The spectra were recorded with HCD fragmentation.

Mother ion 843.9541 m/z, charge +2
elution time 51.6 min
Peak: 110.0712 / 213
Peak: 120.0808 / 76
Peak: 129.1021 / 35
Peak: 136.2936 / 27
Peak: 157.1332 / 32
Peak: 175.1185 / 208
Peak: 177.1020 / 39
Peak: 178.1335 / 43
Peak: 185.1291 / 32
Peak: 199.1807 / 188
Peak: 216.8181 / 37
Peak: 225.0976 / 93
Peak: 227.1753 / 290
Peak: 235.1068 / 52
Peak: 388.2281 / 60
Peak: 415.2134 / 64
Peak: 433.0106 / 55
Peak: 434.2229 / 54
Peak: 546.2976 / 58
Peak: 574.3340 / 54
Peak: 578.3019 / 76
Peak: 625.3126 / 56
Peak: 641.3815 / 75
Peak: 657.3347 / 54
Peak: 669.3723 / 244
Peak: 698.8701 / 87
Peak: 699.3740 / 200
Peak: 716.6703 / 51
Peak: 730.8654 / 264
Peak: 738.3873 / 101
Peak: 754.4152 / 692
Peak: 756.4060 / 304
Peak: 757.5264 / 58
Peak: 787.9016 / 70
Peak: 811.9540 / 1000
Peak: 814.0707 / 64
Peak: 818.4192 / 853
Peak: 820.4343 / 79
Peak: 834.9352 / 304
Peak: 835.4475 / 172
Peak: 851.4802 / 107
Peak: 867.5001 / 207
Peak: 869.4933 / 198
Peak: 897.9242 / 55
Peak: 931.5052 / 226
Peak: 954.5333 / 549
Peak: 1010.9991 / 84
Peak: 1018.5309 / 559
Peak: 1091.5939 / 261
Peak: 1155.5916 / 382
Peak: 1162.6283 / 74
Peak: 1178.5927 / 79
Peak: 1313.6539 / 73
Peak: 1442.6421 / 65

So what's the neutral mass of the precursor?
Evaluating 2 × (m/z − 1.00728) gives 1685.894 Da.

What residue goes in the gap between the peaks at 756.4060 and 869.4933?
The spacing of 113.0873 matches leucine or isoleucine (L/I), whose residue mass is 113.0841.

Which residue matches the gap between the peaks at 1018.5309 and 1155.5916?
A gap of 137.0607 fits histidine (H), residue mass 137.0589.

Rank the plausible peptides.
1. ILFSAHSLPM[Oxidation]SVVNR, very high, 99%

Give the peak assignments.
- 110.0712: imm(H)
- 120.0808: imm(F)
- 175.1185: y(1)
- 199.1807: a(2)
- 225.0976: internal HS
- 227.1753: b(2)
- 235.1068: internal FS
- 388.2281: y(3)
- 546.2976: y(10)-CH4SO(2+)
- 574.3340: y(5)
- 578.3019: y(10)(2+)
- 657.3347: y(12)(2+)
- 669.3723: b(6)
- 698.8701: y(13)-CH4SO(2+)
- 730.8654: y(13)(2+)
- 738.3873: b(7)-H2O
- 754.4152: y(7)-CH4SO
- 756.4060: b(7)
- 811.9540: parent-CH4SO(2+)
- 818.4192: y(7)
- 834.9352: parent-H2O(2+)
- 835.4475: parent-NH3(2+)
- 851.4802: b(8)-H2O
- 867.5001: y(8)-CH4SO
- 869.4933: b(8)
- 931.5052: y(8)
- 954.5333: y(9)-CH4SO
- 1018.5309: y(9)
- 1091.5939: y(10)-CH4SO
- 1155.5916: y(10)
- 1162.6283: y(11)-CH4SO
- 1313.6539: y(12)

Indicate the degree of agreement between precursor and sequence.
Calculation gives m/z 843.9534, hence an error of +0.8 ppm.

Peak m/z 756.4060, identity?
m/z 756.4060 = b(7); the first 7 residues (ILFSAHS), charge 1+.

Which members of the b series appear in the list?
b2, b6, b7 and b8.